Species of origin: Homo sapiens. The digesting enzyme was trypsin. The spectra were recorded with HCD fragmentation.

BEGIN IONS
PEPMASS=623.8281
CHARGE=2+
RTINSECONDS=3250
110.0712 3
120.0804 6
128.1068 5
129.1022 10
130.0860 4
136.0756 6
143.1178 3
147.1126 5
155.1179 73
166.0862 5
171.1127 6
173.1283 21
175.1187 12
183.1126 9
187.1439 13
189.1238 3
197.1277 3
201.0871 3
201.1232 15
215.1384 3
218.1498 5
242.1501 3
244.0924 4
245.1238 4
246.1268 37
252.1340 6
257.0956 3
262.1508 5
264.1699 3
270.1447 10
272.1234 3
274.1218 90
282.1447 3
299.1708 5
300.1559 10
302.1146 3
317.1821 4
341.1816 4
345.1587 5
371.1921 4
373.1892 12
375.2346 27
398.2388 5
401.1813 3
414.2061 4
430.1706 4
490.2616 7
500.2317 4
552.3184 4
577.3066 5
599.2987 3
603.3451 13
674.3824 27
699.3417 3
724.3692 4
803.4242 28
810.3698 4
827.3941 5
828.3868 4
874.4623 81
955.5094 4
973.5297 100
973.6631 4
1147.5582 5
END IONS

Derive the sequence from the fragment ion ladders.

Charge 2+ and m/z 623.8281 put the neutral mass of the precursor at 1245.642 Da.

Stepping through the y ions from the C-terminus, beginning from water plus a proton (19.018):
y1 175.1187: +156.1009 = R
y2 262.1508: +87.0321 = S
y3 375.2346: +113.0838 = L/I
y4 490.2616: +115.0270 = D
y5 603.3451: +113.0835 = L/I
y6 674.3824: +71.0373 = A
y7 803.4242: +129.0418 = E
y8 874.4623: +71.0381 = A
y9 973.5297: +99.0674 = V
From the last y ion up to MH+: 273.12 = a gap that fits C(+57.02) + L/I, or S + W (order open)

b ladder as read from the N-terminus, with a proton (1.007) as the base:
b2 274.1218: +273.1145 = a gap that fits C(+57.02) + L/I, or S + W (order open)
b3 373.1892: +99.0674 = V

Putting the steps together: <gap 273.1145>VAEALDLSR. This is not a full sequence. Leu and Ile weigh the same, so both are written L.

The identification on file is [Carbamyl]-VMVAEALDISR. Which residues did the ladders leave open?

273.1145 Da is [Carbamyl]-VM, whose residues add up to 273.115.
Whole peptide: calculated 1245.639 Da, measured 1245.642.

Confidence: 99%
Peak annotations: VA-CO internal at 143.1178; VA internal at 171.1127; IS-CO internal at 173.1283; y1 at 175.1187; IS-H2O internal at 183.1126; AE internal at 201.0871; IS internal at 201.1232; y2-NH3 at 245.1238; a2 at 246.1268; y2 at 262.1508; AEA internal at 272.1234; b2 at 274.1218; VAE-H2O internal at 282.1447; VAE internal at 300.1559; VAEA internal at 371.1921; b3 at 373.1892; y3 at 375.2346; y4 at 490.2616; y5 at 603.3451; y6 at 674.3824; y7 at 803.4242; y8 at 874.4623; y9 at 973.5297